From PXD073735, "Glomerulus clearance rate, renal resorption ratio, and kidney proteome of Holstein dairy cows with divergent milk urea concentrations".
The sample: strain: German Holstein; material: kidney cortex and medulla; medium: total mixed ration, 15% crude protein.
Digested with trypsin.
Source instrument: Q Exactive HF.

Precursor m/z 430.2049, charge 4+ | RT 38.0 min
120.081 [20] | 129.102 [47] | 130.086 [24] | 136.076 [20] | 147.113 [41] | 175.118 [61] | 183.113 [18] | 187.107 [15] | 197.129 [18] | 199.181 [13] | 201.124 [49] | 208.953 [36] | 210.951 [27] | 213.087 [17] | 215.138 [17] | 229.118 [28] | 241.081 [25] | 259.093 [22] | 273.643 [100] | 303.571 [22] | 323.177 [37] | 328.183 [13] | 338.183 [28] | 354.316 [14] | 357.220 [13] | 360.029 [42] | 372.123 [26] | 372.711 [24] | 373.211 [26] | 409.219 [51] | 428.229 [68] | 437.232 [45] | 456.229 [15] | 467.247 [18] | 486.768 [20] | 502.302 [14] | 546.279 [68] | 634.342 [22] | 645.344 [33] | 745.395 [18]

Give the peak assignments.
175.118 = y1; 338.183 = y2; 409.219 = y3; 546.279 = y4; 273.643 = y4²⁺; 645.344 = y5; 323.177 = y5²⁺; 372.711 = y6²⁺; 437.232 = y7²⁺; 486.768 = y8²⁺; 259.093 = b2; 428.229 = y7-H2O²⁺; 241.081 = b2-H2O; 372.123 = b3-H2O; 201.124 = int. VE-CO; 229.118 = int. VE; 136.076 = imm. Y

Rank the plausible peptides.
EEMQNNVEVVHAYR (0.99)